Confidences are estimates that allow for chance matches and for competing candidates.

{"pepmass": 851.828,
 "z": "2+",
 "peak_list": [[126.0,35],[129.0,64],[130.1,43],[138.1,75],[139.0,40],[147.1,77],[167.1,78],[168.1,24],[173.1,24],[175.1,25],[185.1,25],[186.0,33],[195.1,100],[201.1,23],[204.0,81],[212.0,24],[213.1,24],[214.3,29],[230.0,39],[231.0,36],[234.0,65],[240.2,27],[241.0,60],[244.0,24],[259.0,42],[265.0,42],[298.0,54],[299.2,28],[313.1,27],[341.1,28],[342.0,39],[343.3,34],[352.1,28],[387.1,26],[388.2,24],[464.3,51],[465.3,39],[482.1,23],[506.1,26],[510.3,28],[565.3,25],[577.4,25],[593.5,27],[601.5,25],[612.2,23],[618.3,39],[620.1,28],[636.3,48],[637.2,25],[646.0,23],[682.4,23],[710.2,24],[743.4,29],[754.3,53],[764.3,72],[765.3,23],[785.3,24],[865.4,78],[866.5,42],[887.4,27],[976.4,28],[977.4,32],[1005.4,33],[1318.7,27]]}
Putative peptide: NCPS[Phospho]PMQTGAATDDSK
Posterior probability: 99%
Modifications: phosphorylation on S4
Molecular formula: C63H104N19O30PS2
Intensity explained: 33%
Bond coverage: 10 of 15
Species: Mus musculus
Precursor neutral mass: 1701.641 Da
Assigned peaks:
129.0 y1-H2O
147.1 y1
201.1 b2-NH3
234.0 y2
298.0 b3-NH3
464.3 y4
482.1 b4
565.3 y5
612.2 b6-H3PO4
636.3 y6
637.2 y6 isotope
646.0 y13-H3PO4++
710.2 b6
743.4 y14++
764.3 y8
765.3 y8 isotope
865.4 y9
866.5 y9 isotope
976.4 y10-NH3

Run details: The sample material stems from Mus musculus. Spectra from Orbitrap Fusion Lumos. The fragment scans are low resolution (about ±0.5 m/z).